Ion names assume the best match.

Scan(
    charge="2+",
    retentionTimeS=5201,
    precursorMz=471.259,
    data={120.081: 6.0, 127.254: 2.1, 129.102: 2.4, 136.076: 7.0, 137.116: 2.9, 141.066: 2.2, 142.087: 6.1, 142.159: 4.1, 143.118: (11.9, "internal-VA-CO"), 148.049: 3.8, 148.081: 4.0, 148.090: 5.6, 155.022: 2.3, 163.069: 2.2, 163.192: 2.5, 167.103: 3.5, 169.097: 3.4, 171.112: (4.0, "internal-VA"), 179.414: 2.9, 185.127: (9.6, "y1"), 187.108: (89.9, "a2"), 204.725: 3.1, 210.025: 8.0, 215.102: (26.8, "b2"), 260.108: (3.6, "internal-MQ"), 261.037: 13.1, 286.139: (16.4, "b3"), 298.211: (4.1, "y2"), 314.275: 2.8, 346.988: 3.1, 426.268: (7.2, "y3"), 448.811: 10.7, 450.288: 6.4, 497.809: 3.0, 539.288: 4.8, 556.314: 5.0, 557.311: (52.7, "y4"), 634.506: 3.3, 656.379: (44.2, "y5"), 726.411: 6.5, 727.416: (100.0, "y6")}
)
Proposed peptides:
* DVAVMQLR[+10.0083] - very high
Molecular formula: C33[13C]6H70N8[15N]4O12S
Calculated mass: 940.5040 Da
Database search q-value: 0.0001
Protein's organism: Homo sapiens
Residues the ladder does not order: D1-V2

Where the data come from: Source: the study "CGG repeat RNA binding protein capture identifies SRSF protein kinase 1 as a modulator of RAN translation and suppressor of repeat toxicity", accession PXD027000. The sample is from Homo sapiens. The study captures proteins bound to CGG repeat RNA inside cells to find regulators of repeat-associated non-AUG (RAN) translation in FXTAS. HEK293T cells were SILAC-labelled, with light cells expressing a PP7-tagged AUG-nLuc control RNA, medium cells a CGG100 repeat RNA and heavy cells a GGGGCC70 repeat RNA. Tagged RNAs were pulled down via FLAG-tagged PP7 coat protein under basal conditions or after thapsigargin-induced stress, in two independent experiments. Sample conditions: strain: HEK293T; material: cells; extract: FLAG pull-down of PP7-tagged RNA. The proteins were cleaved with trypsin. Mass spectrometer: Orbitrap Fusion. Fragmentation method: HCD.